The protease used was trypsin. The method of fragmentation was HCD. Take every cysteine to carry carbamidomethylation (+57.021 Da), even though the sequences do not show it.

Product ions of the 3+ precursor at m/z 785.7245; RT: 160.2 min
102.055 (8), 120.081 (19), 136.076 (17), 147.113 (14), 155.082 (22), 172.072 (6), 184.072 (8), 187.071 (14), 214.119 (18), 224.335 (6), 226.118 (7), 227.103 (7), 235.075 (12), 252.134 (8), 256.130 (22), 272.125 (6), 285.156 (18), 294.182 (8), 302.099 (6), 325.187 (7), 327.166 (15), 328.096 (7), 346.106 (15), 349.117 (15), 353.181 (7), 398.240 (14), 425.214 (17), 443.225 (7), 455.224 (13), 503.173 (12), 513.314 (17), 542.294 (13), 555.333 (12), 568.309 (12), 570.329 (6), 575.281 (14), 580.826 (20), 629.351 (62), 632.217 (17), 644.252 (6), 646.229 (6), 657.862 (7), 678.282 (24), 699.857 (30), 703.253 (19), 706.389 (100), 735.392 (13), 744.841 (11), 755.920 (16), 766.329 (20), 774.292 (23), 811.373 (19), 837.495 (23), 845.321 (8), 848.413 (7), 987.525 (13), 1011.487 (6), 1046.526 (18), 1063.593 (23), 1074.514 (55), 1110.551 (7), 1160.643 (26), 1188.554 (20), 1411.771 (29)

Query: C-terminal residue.
Arginine, symbol R.

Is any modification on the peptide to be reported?
Modified: yes (carbamylation on the N-terminus).

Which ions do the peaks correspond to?
513.314 is y(4); 837.495 is y(7) +PQV; 1063.593 is y(9) +PE; 1160.643 is y(10) +P; 580.826 is y(10)^2; 629.351 is y(11)^2 +P; 657.862 is y(12)^2 +G; 1411.771 is y(13) +P; 706.389 is y(13)^2; 755.920 is y(14)^2 +V; 503.173 is b(5); 632.217 is b(6) +E; 703.253 is b(7) +A; 774.292 is b(8) +A; 845.321 is b(9) +A; 184.072 is b(2)-H2O; 214.119 is AAA internal; 252.134 is PGP internal; 272.125 is EAA internal; 302.099 is DGE internal; 325.187 is PQV internal; 575.281 is PGPPPE internal; 102.055 is immonium E

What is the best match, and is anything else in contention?
1) (carb)-SADGEEAAAVPGPPPEPQVPQLR: almost certain, 99%

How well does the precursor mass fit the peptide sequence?
With a calculated m/z of 785.7240, the error comes to +0.6 ppm.

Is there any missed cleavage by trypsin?
None were missed.